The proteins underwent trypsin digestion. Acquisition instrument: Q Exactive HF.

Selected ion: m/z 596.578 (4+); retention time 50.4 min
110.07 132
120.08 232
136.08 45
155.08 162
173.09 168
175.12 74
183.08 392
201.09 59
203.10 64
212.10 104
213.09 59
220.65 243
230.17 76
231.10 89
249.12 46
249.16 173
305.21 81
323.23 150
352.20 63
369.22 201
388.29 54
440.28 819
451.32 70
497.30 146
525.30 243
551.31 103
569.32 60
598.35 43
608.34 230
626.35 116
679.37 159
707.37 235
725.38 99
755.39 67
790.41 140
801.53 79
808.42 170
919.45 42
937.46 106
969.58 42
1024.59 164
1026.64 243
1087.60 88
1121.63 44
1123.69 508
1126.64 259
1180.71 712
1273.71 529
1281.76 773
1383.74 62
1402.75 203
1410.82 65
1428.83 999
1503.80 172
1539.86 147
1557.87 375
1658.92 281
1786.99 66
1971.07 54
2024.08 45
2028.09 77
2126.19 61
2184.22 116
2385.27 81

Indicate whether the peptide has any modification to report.
Yes, it is modified: a TMTpro tag on the N-terminus and a TMTpro tag on K13.

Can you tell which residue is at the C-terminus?
It is arginine (R).

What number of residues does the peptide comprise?
Residue count: 16.

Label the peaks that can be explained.
y1 +R = 175.12 | y3 +PP = 369.22 | y4 +K(tmtpro) = 801.53 | y6 +PQ = 1026.64 | y7 +P = 1123.69 | y8 +G = 1180.71 | y9 +T = 1281.76 | y10 +F = 1428.83 | y11 +E = 1557.87 | y12 +T = 1658.92 | b4 = 725.38 | y3-17 = 352.20 | y10-18 = 1410.82 | y11-18 = 1539.86 | b4-18 = 707.37 | b5-18 = 808.42 | b6-18 = 937.46 | internal GP = 155.08 | internal TE-28 = 203.10 | internal TE-18 = 213.09 | internal TE = 231.10 | internal FT = 249.12 | Imm-F = 120.08 | Imm-Y = 136.08 | intact tag = 305.21

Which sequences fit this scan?
* (tmtpro)-EAGYTEFTGPPQK(tmtpro)PPR 0.99